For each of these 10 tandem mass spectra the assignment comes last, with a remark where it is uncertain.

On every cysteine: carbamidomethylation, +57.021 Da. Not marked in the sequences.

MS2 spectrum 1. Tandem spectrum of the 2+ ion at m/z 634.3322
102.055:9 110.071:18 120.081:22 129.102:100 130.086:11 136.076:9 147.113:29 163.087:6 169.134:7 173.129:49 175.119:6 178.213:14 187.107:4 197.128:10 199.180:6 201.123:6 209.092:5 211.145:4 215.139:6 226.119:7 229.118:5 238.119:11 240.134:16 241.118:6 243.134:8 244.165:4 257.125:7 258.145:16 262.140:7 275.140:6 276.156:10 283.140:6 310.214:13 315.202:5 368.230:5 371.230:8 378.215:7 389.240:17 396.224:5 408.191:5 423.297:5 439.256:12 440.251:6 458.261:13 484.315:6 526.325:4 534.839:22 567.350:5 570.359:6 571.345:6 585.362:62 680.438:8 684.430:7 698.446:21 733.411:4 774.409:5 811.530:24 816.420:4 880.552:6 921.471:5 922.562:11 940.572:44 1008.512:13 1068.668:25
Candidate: KELS[Phospho]DLKNIK [0.99]
Matched peaks: 102.055: Imm-E; 129.102: y1-H2O; 130.086: y1-NH3; 147.113: y1; 240.134: b2-H2O; 241.118: b2-NH3; 258.145: b2; 371.230: b3; 440.251: b4-H3PO4; 585.362: precursor-H3PO4^2+; 1008.512: b8

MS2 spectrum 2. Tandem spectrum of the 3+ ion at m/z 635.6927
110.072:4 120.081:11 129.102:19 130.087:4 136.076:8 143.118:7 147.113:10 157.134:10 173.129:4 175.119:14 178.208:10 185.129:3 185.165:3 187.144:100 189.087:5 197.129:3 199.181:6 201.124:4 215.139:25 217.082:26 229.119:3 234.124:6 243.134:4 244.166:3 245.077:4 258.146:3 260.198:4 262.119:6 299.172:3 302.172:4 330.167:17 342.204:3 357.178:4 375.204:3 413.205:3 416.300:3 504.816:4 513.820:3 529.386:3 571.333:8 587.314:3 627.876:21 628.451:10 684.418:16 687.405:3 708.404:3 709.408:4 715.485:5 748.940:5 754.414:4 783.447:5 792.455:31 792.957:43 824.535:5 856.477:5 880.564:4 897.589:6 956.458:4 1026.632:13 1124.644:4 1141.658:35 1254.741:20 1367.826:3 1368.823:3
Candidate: unidentified

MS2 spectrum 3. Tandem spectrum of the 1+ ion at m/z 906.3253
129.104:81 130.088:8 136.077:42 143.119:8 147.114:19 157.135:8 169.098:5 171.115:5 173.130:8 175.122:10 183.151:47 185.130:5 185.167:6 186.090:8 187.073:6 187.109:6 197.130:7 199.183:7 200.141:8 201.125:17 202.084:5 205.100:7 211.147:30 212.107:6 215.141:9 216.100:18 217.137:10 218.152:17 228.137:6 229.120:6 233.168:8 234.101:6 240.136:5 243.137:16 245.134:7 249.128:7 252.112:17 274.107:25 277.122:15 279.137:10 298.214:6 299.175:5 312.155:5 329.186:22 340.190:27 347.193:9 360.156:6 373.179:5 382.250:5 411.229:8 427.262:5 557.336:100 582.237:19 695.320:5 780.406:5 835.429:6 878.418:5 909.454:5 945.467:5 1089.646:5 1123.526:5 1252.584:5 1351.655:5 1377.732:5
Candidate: unidentified

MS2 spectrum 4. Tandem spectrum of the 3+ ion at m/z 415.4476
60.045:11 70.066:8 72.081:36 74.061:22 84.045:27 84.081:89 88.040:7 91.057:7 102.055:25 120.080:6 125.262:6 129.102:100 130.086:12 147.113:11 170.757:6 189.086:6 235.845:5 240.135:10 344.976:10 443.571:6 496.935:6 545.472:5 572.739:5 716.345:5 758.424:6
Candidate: no peptide assigned

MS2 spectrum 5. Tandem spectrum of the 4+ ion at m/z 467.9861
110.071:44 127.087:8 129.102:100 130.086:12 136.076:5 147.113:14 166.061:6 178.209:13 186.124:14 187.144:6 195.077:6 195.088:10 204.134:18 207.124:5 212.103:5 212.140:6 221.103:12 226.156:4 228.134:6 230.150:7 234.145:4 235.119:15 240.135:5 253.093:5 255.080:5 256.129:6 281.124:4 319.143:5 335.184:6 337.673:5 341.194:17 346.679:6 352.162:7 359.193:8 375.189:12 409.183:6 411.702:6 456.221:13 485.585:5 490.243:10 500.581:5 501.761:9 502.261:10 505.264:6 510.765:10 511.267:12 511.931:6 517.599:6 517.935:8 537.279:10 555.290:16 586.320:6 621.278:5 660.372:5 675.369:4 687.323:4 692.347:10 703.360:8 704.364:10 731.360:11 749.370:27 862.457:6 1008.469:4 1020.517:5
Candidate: not identified

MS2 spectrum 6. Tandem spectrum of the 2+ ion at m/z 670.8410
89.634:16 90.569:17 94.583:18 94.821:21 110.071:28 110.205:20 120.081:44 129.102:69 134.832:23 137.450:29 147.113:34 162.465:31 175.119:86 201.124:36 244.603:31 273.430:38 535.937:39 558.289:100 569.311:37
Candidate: unassigned

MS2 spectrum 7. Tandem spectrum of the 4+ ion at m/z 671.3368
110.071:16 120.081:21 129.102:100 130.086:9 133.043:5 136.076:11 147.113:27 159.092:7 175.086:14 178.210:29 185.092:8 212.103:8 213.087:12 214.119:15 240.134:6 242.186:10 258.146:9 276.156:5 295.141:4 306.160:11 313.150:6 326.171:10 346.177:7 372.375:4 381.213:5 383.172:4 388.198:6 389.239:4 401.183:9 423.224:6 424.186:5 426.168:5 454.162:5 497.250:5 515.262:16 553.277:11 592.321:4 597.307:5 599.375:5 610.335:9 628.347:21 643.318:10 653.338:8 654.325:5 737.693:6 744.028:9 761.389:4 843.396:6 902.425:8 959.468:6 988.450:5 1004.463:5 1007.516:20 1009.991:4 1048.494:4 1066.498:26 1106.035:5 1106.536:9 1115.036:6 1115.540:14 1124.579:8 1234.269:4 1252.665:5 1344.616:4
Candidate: unidentified

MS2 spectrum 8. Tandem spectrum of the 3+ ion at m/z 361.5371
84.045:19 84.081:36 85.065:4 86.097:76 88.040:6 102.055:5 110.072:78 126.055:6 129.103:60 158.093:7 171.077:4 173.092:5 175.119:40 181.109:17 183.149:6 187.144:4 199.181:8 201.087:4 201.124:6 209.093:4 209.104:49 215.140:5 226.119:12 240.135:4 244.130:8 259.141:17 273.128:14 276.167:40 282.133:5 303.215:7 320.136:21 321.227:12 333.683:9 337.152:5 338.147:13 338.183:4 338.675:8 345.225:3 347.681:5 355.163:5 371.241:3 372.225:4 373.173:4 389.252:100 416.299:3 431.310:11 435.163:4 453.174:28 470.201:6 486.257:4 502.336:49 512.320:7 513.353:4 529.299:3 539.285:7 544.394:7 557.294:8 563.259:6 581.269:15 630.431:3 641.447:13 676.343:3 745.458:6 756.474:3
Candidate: KAT[Phospho]LSILTR [0.95]
Matched peaks: 84.081: Imm-K-NH3; 86.097: Imm-L/I; 158.093: y1-NH3; 175.119: y1; 187.144: internal-LT-CO; 201.124: internal-LS; 215.140: internal-LT; 259.141: y2-NH3; 276.167: y2; 282.133: b5-H2O^2+; 338.675: b6-H2O^2+; 347.681: b6^2+; 371.241: y3-H2O; 372.225: y3-NH3; 389.252: y3; 453.174: internal-AT[Phospho]LS; 502.336: y4; 563.259: b5-H2O; 581.269: b5; 676.343: b6-H2O

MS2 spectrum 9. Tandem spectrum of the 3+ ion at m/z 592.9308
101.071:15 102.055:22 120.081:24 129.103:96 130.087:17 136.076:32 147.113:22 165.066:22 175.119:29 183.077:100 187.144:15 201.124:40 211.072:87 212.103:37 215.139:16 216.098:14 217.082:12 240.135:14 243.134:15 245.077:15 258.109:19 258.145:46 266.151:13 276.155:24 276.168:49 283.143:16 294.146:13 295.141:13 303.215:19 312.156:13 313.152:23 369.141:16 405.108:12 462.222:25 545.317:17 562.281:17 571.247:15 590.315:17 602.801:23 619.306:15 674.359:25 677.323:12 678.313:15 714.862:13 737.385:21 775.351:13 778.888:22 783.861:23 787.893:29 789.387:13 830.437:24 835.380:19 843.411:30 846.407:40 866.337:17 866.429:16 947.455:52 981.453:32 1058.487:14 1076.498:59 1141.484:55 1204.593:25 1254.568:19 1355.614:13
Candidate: no confident match

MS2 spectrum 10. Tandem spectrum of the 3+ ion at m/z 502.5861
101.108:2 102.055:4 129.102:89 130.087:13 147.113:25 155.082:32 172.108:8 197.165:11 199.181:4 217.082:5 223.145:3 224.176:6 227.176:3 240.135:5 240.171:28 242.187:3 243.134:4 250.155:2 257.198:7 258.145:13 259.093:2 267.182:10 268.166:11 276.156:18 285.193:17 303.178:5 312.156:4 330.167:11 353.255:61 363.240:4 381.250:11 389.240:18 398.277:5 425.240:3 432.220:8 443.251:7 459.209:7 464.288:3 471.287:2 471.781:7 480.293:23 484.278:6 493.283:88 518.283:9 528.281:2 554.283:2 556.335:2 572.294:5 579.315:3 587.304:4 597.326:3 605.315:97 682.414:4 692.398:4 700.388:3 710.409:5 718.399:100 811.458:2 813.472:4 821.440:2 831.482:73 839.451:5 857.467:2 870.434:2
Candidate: [Acetyl]-YY[Phospho]LLLIITN[Deamidated]EK [0.98]
Matched peaks: 101.108: Imm-K; 102.055: Imm-E; 129.102: y1-H2O; 130.087: y1-NH3; 147.113: y1; 258.145: y2-H2O; 276.156: y2; 312.156: internal-ITN[Deamidated]-H2O; 330.167: internal-ITN[Deamidated]; 443.251: internal-IITN[Deamidated]; 459.209: internal-ITN[Deamidated]E; 587.304: y5-H2O; 605.315: y5; 700.388: y6-H2O; 718.399: y6; 813.472: y7-H2O; 831.482: y7

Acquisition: Sampled organism(s): Borreliella burgdorferi.